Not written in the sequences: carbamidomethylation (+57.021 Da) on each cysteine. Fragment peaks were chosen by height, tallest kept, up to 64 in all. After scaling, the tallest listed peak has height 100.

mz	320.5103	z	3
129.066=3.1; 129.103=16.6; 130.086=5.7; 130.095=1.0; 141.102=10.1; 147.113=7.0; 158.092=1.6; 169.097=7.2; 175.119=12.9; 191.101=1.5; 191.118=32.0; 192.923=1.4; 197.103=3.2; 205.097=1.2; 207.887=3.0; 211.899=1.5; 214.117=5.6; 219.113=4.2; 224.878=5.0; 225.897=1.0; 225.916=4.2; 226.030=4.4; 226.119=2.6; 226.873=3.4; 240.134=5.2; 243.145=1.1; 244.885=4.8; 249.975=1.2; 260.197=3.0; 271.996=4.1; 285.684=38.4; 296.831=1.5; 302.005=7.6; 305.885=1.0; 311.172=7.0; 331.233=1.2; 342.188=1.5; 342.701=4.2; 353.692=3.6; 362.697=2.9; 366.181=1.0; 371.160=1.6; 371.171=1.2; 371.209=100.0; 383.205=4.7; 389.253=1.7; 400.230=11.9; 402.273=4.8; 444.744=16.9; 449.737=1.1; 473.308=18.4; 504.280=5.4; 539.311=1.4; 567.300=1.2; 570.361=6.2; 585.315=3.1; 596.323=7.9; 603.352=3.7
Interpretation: AFGAGRPQR (98%)
Modifications: none; Calculated monoisotopic mass: 958.5097 Da; Precursor mass error: -0.7 ppm; Explained intensity: 50%; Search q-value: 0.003; Protein: Small ribosomal subunit protein uS5 (rps2, P27685); Location: 17-25
Fragment annotation:
  129.066 int. GA
  158.092 y1-NH3+
  175.119 y1+
  191.118 a2+
  205.097 int. FG
  219.113 b2+
  226.119 int. PQ
  296.831 y8+++
  342.188 int. GAGR
  342.701 y6++
  362.697 y7-NH3++
  371.209 y7++
  383.205 y3-NH3+
  400.230 y3+
  444.744 y8++
  539.311 y4-NH3+
  596.323 y5-NH3+
Another precursor seems to contribute: APAAAIK/2 at m/z 321.20, with y1+ 147.113, b2+ 169.097, b3+ 240.134, y2+ 260.197, b4+ 311.172, y3+ 331.233, y4+ 402.273, y5+ 473.308, y6+ 570.361

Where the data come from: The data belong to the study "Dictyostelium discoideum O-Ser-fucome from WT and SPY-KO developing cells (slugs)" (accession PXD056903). Species of origin: Dictyostelium discoideum. The digest was prepared with trypsin. Instrument: Q Exactive Plus; fragmentation: HCD.